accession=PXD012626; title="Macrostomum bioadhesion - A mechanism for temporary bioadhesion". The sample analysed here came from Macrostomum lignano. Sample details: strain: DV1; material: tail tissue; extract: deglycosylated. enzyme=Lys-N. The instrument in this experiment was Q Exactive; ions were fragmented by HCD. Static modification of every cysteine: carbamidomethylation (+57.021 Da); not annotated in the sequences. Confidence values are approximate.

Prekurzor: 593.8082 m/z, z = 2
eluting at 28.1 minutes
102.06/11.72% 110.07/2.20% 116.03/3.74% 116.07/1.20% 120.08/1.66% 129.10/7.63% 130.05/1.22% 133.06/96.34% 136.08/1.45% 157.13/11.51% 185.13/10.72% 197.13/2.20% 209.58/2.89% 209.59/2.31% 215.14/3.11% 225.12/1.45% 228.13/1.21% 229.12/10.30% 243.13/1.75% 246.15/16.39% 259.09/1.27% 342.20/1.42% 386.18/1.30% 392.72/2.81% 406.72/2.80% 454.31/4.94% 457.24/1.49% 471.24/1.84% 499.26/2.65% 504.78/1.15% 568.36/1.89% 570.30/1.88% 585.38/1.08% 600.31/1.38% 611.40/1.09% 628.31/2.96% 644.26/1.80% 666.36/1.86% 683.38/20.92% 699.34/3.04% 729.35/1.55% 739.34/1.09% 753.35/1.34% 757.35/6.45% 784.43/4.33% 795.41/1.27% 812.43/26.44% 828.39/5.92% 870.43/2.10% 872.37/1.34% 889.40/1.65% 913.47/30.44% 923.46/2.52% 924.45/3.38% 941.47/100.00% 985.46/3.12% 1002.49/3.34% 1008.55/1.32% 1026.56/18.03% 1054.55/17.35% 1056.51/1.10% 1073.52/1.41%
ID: LAIRNDEELN
Conf.: secure, 99%
Elemental formula: C49H83N15O19
Monoisotopic mass: 1185.5990 Da
Precursor mass error: +2.4 ppm
Explained intensity: 87%
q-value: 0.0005
Specificity: one end was not made by the enzyme
Assigned peaks:
ion	m/z
y1 +N	133.06
y2 +L	246.15
y7	889.40
y8 +I	1002.49
y9 +A	1073.52
b2 +LA	185.13
b4 +IR	454.31
b5 +N	568.36
b6 +D	683.38
b6^2+	342.20
b7 +E	812.43
b7^2+	406.72
b8 +E	941.47
b8^2+	471.24
b9 +L	1054.55
y1-17	116.03
y2-18	228.13
y2-17	229.12
y7-17	872.37
y8-17	985.46
y9-17	1056.51
b6-17	666.36
b7-17	795.41
b8-18	923.46
b8-17	924.45
a2	157.13
a7	784.43
a8	913.47
a9	1026.56
int(EL-28)	215.14
int(EL-18)	225.12
int(EL)	243.13
int(EE)	259.09
int(RND)	386.18
int(IRND)	499.26
immonium E	102.06